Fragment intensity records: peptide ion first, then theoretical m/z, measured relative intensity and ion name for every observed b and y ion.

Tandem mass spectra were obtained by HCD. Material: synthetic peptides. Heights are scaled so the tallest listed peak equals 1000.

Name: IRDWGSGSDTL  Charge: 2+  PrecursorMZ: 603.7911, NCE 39
974.433, int 1000 b9
233.150, int 330 y2
132.102, int 320 y1
385.219, int 290 b3
772.374, int 250 b7
628.320, int 240 b5
715.352, int 170 b6
859.406, int 160 b8
270.192, int 100 b2
571.299, int 100 b4
1075.480, int 60 b10
386.690, int 20 b7++
1093.491, int 20 y10
358.180, int 10 b6++
538.244, int 10 b10++

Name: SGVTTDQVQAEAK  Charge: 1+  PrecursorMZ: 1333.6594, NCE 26
546.288, int 1000 y5
773.415, int 840 y7
1116.517, int 770 b11
788.378, int 690 b8
987.474, int 680 b10
1187.554, int 500 b12
916.437, int 430 b9
645.357, int 350 y6
689.310, int 300 b7
1090.537, int 270 y10
888.442, int 220 y8
989.490, int 220 y9
418.230, int 170 y4

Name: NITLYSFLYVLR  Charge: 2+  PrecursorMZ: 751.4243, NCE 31
1060.583, int 1000 y8
1274.714, int 940 y10
897.519, int 830 y7
228.134, int 640 b2
1173.667, int 390 y9
175.119, int 350 y1
329.182, int 250 b3
810.487, int 250 y6
288.203, int 190 y2
663.419, int 170 y5
550.335, int 130 y4
387.271, int 70 y3

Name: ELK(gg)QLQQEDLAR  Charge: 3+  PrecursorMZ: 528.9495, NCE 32
731.368, int 1000 y6
603.310, int 650 y5
474.267, int 500 y4
359.240, int 360 y3
246.156, int 340 y2
175.119, int 270 y1
859.427, int 190 y7
671.857, int 120 y10++
485.272, int 110 b3
972.511, int 90 y8
243.134, int 50 b2
1100.569, int 50 y9

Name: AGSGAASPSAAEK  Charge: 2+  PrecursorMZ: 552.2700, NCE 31
760.384, int 1000 y8
602.314, int 730 y6
689.346, int 710 y7
888.442, int 330 y10
147.113, int 260 y1
216.098, int 260 b3
344.156, int 220 b5
831.421, int 220 y9
273.119, int 140 b4
129.066, int 120 b2
415.194, int 60 b6
276.155, int 50 y2
347.193, int 50 y3
418.230, int 50 y4
975.474, int 40 y11

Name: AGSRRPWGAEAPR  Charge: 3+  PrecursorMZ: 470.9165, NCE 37
534.770, int 1000 b10++
600.310, int 700 y6
175.119, int 620 y1
343.209, int 450 y3
883.442, int 350 y8
472.251, int 320 y4
570.289, int 270 b11++
543.289, int 230 y5
272.172, int 210 y2
129.066, int 200 b2
470.249, int 180 b9++
786.389, int 160 y7
264.654, int 150 b5++
520.275, int 110 y9++
528.300, int 90 b5
618.815, int 90 b12++
372.199, int 70 b4
434.730, int 60 b8++
216.098, int 50 b3
442.225, int 30 y8++
670.353, int 30 y12++

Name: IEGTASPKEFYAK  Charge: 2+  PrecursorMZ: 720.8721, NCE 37
882.472, int 1000 y7
243.134, int 860 b2
147.113, int 510 y1
1198.610, int 470 y11
969.504, int 460 y8
218.150, int 440 y2
528.282, int 380 y4
1040.541, int 350 y9
657.324, int 310 y5
381.213, int 240 y3
300.155, int 230 b3
664.330, int 190 y12++
599.809, int 170 y11++
441.740, int 160 y7++
485.256, int 160 y8++
1327.653, int 130 y12
785.419, int 120 y6
1141.589, int 100 y10
571.298, int 90 y10++
1060.531, int 70 b10
913.463, int 20 b9

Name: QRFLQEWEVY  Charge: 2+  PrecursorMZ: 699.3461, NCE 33
802.421, int 1000 b6
1117.542, int 1000 b8
988.500, int 560 b7
182.081, int 370 y1
673.378, int 350 b5
281.150, int 280 y2
559.275, int 240 b8++
494.754, int 130 b7++
545.319, int 130 b4
401.714, int 100 b6++
285.167, int 80 b2
1216.611, int 80 b9
432.235, int 50 b3
337.193, int 40 b5++
608.809, int 30 b9++

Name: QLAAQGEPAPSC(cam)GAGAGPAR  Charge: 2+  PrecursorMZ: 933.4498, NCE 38
1168.553, int 1000 y13
1000.463, int 410 y11
1354.617, int 220 y15
313.187, int 180 b3
242.150, int 150 b2
500.735, int 90 y11++
528.289, int 70 y6
656.347, int 70 y8
384.224, int 60 b4
400.230, int 60 y4
816.378, int 60 y9
1071.500, int 60 y12
175.119, int 50 y1
903.410, int 50 y10
1297.595, int 50 y14
1482.675, int 40 y16
1553.713, int 40 y17
343.209, int 30 y3
584.780, int 30 y13++
1624.750, int 30 y18
471.267, int 20 y5
599.326, int 20 y7

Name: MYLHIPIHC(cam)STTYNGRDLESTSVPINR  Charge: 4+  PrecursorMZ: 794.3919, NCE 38
499.299, int 1000 y4
175.119, int 700 y1
545.254, int 550 b4
1085.513, int 430 y19++
295.111, int 420 b2
658.338, int 370 b5
1005.498, int 370 y18++
873.479, int 270 y8
685.399, int 190 y6
911.458, int 180 y16++
1115.605, int 160 y10
598.367, int 150 y5
961.982, int 150 y17++
1259.111, int 150 y22++
1002.521, int 140 y9
860.934, int 130 y15++
1087.020, int 130 b18++
1154.043, int 130 y20++
289.162, int 120 y2
769.698, int 120 y20+++
786.447, int 110 y7
755.391, int 100 b6
868.475, int 100 b7
722.381, int 90 y13++
402.246, int 80 y3
1230.632, int 80 y11
503.271, int 70 b8++
250.153, int 60 y4++
408.195, int 60 b3
779.403, int 60 y14++
1210.585, int 50 y21++
1731.798, int 40 b14

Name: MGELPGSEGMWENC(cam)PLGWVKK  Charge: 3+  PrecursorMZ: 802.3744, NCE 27
987.964, int 1000 y17++
318.112, int 490 b3
189.069, int 130 b2
431.196, int 90 b4
802.889, int 90 y13++
827.514, int 80 y7
1044.506, int 70 y18++
939.437, int 60 y16++
275.208, int 50 y2
1101.587, int 50 y9
1137.538, int 50 y20++
617.377, int 40 y5
1230.630, int 40 y10
1416.709, int 40 y11
374.276, int 30 y3
910.927, int 30 y15++
147.113, int 20 y1
867.411, int 20 y14++
987.544, int 20 y8
1604.771, int 20 y13
708.858, int 10 y11++
858.366, int 10 b9
1109.027, int 10 y19++

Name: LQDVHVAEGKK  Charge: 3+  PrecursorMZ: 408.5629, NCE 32
532.309, int 1000 y5
384.722, int 910 y7++
631.377, int 750 y6
147.113, int 720 y1
491.769, int 570 y9++
332.229, int 420 y3
768.436, int 350 y7
434.256, int 300 y8++
242.150, int 240 b2
461.272, int 240 y4
555.799, int 220 y10++
297.156, int 210 b5++
357.177, int 180 b3
593.304, int 130 b5
275.208, int 100 y2
867.505, int 90 y8
456.245, int 50 b4
382.208, int 40 b7++
539.288, int 40 b10++
982.532, int 40 y9
316.192, int 30 y6++
475.241, int 20 b9++

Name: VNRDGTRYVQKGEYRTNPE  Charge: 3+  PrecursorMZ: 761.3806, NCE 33
245.113, int 1000 y2
752.387, int 500 b13++
779.368, int 500 y6
899.448, int 500 y15++
965.432, int 500 y8
400.212, int 333 b7++
485.247, int 333 b4
956.961, int 333 y16++
659.355, int 167 b11++
1093.527, int 167 y9